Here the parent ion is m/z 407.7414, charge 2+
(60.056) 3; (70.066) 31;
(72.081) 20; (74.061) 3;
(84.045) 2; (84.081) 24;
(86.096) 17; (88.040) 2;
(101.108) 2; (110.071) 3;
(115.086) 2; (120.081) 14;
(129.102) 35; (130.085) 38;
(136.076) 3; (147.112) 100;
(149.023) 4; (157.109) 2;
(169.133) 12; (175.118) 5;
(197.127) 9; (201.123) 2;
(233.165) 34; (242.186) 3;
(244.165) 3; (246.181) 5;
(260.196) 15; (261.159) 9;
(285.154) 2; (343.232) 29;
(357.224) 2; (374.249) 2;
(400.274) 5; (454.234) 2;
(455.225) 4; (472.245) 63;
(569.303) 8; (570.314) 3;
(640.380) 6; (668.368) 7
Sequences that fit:
1. RTVDPVK | 98%
Elemental formula: C35H63N11O11
Matched intensity: 75%
Bonds covered: 4 of 6
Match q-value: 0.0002
Observed mass: 813.468 Da
Stretches of unproven order: R1-V3
Explained peaks: immonium P at 70.066 | immonium V at 72.081 | immonium T at 74.061 | immonium K-NH3 at 84.081 | immonium D at 88.040 | immonium K at 101.108 | y1-H2O at 129.102 | y1-NH3 at 130.085 | y1 at 147.112 | int(PV-CO) at 169.133 | int(PV) at 197.127 | int(TV) at 201.123 | y2 at 246.181 | b5++ at 285.154 | y3 at 343.232 | b3 at 357.224 | b4-H2O at 454.234 | b4-NH3 at 455.225 | b4 at 472.245 | b5 at 569.303 | b6 at 668.368

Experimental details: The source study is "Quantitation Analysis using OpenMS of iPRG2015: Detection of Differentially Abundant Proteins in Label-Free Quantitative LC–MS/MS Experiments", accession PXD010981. The biological material was derived from Saccharomyces cerevisiae. Yeast tryptic digest (200 ng) spiked with six protein digests; reduced, iodoacetamide-alkylated, trypsin digested; 110 min C18 nanoLC gradient on Easy-nLC 1000; Q Exactive DDA top-10 HCD, profile mode. Conditions of this sample: strain: S288c (ATCC 204508); material: tryptic digest of whole cells with spiked-in protein digests; spike-in mixture: sample 1. Enzyme: trypsin. Which instrument and fragmentation? Q Exactive and HCD.